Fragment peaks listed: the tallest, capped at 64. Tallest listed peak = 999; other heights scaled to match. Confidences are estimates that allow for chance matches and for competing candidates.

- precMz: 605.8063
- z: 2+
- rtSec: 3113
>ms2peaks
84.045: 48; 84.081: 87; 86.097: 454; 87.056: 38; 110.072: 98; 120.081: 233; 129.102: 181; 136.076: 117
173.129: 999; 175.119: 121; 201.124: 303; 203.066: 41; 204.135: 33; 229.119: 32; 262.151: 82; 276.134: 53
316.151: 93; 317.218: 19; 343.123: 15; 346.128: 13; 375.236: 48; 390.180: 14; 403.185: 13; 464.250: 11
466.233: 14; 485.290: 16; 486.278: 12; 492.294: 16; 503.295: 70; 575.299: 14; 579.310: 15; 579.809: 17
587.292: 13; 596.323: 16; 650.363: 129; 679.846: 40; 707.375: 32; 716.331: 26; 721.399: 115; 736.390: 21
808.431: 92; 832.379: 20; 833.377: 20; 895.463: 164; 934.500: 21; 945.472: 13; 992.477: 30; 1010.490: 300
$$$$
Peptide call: SLDSSAFQISR
Certainty: 0.99
Competing matches: none in contention
Mods: none; Precursor error: -0.8 ppm; Share of listed intensity explained: 77%; Cleavages seen: 9 of 10; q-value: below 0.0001; Taxon: Mus musculus
Peak labels: 84.045 -> immonium Q-NH3, 86.097 -> immonium L/I, 120.081 -> immonium F, 173.129 -> a2, 175.119 -> y1, 201.124 -> b2, 203.066 -> internal DS, 229.119 -> internal LD, 262.151 -> y2, 316.151 -> b3, 375.236 -> y3, 403.185 -> b4, 503.295 -> y4, 650.363 -> y5, 721.399 -> y6, 808.431 -> y7, 895.463 -> y8, 992.477 -> y9-H2O, 1010.490 -> y9
Probable co-eluting peptide: FQNIAGLSTMK, 2+, precursor 605.32. Ions: 276.134 -> b2, 390.180 -> b3, 466.233 -> y4, 707.375 -> y7, 934.500 -> y9

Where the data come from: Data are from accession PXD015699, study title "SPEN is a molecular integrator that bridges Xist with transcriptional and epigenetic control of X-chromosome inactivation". Source species: Mus musculus. Conditions of this sample: material: nuclear extract; extract: GFP-trap immunoprecipitate. The proteins underwent trypsin digestion. Instrument and fragmentation method: Q Exactive HF-X, HCD.